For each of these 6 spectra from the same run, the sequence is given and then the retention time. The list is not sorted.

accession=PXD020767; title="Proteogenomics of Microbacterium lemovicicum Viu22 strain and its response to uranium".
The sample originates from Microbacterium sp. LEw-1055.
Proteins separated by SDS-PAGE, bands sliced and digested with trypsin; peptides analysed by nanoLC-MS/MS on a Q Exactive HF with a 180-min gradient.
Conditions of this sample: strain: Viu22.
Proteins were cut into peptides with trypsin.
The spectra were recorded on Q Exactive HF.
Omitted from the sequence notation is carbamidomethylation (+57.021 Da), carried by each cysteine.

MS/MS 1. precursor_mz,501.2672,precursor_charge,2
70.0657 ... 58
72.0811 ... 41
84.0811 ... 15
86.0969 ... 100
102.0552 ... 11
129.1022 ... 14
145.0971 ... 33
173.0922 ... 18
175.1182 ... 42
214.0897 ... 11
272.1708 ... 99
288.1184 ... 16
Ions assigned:
mz,ion
175.1182,y1
272.1708,y2
173.0922,b2
288.1184,b3
145.0971,a2
70.0657,imm(P)
86.0969,imm(L/I)
Potential peptides:
1. TADILTDPR (0.99)
RT (min): 43.2

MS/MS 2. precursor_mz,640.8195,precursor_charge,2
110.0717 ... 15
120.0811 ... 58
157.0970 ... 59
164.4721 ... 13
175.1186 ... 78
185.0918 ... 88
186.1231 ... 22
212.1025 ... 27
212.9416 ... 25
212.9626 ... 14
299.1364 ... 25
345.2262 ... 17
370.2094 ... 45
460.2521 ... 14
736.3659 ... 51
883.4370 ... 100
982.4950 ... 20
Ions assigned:
mz,ion
175.1186,y1
345.2262,y3
460.2521,y4
736.3659,y6
883.4370,y7
982.4950,y8
185.0918,b2
299.1364,b3
157.0970,a2
212.1025,internal PN
120.0811,imm(F)
Potential peptides:
1. SPNVFFEDVAR (0.99)
RT (min): 77.0

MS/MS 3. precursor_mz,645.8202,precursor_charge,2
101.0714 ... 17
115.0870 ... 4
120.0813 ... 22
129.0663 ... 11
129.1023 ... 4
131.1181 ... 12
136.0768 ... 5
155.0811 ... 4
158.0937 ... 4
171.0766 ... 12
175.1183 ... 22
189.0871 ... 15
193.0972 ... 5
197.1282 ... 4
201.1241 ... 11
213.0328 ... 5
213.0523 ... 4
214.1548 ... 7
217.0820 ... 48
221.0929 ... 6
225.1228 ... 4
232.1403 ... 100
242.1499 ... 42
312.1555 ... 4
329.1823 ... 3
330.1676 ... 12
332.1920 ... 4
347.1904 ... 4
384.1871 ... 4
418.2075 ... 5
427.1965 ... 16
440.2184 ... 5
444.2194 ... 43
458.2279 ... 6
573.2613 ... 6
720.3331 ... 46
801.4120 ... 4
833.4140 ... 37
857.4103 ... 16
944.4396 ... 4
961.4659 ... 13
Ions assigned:
mz,ion
175.1183,y1
232.1403,y2
444.2194,y4
573.2613,y5
720.3331,y6
833.4140,y7
961.4659,y8
217.0820,b2
330.1676,b3
458.2279,b4
158.0937,y1-17
427.1965,y4-17
944.4396,y8-17
312.1555,b3-18
440.2184,b4-18
189.0871,a2
214.1548,internal IQ-28
242.1499,internal IQ
101.0714,imm(Q)
120.0813,imm(F)
Potential peptides:
1. TDIQIFEPDGR (0.99)
RT (min): 70.4

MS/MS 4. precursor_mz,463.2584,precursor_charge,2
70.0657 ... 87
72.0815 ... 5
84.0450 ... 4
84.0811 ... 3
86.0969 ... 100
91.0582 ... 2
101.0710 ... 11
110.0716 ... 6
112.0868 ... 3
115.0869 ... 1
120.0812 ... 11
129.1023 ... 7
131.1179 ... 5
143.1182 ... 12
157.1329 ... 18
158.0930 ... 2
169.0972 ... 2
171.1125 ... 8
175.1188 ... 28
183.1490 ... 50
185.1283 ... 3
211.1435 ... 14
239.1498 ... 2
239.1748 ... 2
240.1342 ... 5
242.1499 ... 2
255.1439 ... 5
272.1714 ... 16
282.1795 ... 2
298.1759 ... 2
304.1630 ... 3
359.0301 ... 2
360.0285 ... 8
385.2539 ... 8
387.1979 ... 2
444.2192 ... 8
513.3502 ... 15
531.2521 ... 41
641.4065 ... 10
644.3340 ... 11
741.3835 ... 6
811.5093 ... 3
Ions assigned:
mz,ion
175.1188,y1
387.1979,y3
444.2192,y4
531.2521,y5
644.3340,y6
741.3835,y7
185.1283,b2
282.1795,b3
158.0930,y1-17
157.1329,a2
169.0972,internal AP
183.1490,internal PL-28
211.1435,internal PL
298.1759,internal PLS
70.0657,imm(P)
86.0969,imm(L/I)
112.0868,imm(R-17)
Potential peptides:
1. LAPLSGPDR (0.98)
Likely also present: LGLQKLPR, charge 2, m/z 462.80; its peaks: b2 171.1125, y2 272.1714, y3 385.2539, y4 513.3502, y5 641.4065, y7 811.5093
RT (min): 34.7

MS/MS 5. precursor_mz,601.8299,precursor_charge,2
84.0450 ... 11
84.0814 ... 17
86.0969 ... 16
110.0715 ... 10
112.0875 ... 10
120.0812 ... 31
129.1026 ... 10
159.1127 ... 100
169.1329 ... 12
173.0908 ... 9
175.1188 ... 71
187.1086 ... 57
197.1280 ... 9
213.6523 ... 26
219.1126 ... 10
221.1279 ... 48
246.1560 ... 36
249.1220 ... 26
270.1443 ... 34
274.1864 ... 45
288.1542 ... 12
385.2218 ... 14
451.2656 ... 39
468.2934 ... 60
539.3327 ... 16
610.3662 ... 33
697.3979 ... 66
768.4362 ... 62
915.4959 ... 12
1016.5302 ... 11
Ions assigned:
mz,ion
175.1188,y1
274.1864,y2
468.2934,y4
539.3327,y5
610.3662,y6
697.3979,y7
768.4362,y8
915.4959,y9
187.1086,b2
288.1542,b3
451.2656,y4-17
270.1443,b3-18
159.1127,a2
169.1329,internal PV-28
197.1280,internal PV
219.1126,internal FA
221.1279,internal TF-28
249.1220,internal TF
112.0875,imm(R-17)
120.0812,imm(F)
Potential peptides:
1. SVTFASAAPPVR (0.99)
RT (min): 52.7

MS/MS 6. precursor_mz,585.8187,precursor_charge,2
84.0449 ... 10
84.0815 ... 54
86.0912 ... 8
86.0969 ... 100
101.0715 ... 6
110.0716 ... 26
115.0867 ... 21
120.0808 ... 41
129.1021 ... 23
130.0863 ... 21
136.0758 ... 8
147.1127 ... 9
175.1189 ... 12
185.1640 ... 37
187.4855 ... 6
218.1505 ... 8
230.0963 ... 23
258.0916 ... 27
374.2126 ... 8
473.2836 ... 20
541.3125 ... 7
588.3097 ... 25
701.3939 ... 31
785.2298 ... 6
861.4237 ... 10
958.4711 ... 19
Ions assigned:
mz,ion
175.1189,y1
374.2126,y4
473.2836,y5
588.3097,y6
701.3939,y7
861.4237,y8
958.4711,y9
185.1640,a2
230.0963,internal PC-28
258.0916,internal PC
86.0969,imm(L/I)
Potential peptides:
1. VIPCLDVAAGR (0.99)
RT (min): 64.3